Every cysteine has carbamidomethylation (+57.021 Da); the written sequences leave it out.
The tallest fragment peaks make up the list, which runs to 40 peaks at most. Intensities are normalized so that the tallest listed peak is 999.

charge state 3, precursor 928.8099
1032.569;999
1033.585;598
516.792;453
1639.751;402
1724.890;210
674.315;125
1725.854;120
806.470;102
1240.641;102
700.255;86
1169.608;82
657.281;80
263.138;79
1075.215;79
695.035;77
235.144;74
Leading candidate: VYESIVRGDDTFEAGIPESFNVLVK
Probability correct: 0.60
Measured neutral mass: 2783.408 Da
Fragment ions: 806.47: y7, 1032.57: y9, 516.79: y9++, 263.14: b2, 1639.75: b15, 235.14: a2, 674.32: int PESFNV

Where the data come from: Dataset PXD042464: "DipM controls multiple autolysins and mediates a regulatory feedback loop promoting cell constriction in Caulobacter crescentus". The material is from Caulobacter vibrioides. Sample conditions: strain: NA1000 derivative; material: cells; extract: anti-FLAG co-immunoprecipitation after formaldehyde crosslinking. Enzyme used for proteolysis: trypsin. Spectra were acquired by HCD fragmentation; the instrument was Q Exactive Plus.